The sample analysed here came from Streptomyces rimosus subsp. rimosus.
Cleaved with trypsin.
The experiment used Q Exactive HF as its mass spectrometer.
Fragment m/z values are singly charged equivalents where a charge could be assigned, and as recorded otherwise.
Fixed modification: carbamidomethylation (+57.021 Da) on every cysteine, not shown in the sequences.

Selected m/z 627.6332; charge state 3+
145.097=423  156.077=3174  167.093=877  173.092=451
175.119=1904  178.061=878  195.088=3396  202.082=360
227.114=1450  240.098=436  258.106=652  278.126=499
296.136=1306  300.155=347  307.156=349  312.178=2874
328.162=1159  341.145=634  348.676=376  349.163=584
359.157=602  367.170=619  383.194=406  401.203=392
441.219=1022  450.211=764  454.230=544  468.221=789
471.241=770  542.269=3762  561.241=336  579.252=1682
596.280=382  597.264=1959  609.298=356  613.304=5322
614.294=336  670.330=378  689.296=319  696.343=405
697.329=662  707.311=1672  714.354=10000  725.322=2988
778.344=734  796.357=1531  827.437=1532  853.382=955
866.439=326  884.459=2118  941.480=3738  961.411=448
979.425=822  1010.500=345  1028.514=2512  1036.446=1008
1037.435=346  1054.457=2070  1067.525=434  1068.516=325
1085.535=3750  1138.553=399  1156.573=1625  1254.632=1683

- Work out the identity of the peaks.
  175.119 y1 +R; 312.178 y2 +H; 441.219 y3 +E; 542.269 y4 +T; 613.304 y5 +A; 307.156 y5²⁺; 714.354 y6 +T; 827.437 y7 +L; 884.459 y8 +G; 941.480 y9 +G; 471.241 y9²⁺; 1028.514 y10 +S; 1085.535 y11 +G; 1156.573 y12 +A; 195.088 b2 +GH; 296.136 b3 +T; 367.170 b4 +A; 468.221 b5 +T; 597.264 b6 +E; 725.322 b7 +Q; 796.357 b8 +A; 853.382 b9 +G; 1054.457 b12 +SGG; 596.280 y5-NH3; 696.343 y6-H2O; 697.329 y6-NH3; 348.676 y6-H2O²⁺; 1010.500 y10-H2O; 1067.525 y11-H2O; 1068.516 y11-NH3; 1138.553 y12-H2O; 278.126 b3-H2O; 349.163 b4-H2O; 450.211 b5-H2O; 579.252 b6-H2O; 707.311 b7-H2O; 778.344 b8-H2O; 979.425 b11-H2O; 1036.446 b12-H2O; 1037.435 b12-NH3; 167.093 a2; 145.097 int(TA-CO); 173.092 int(TA); 202.082 int(GSG); 341.145 int(TEQ-H2O); 359.157 int(TEQ)

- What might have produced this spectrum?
  GHTATEQAGSGGLTATEHR
Posterior probability: 99%
Other contenders: none

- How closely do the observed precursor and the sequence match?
  A theoretical m/z of 627.6330 puts the error at +0.3 ppm.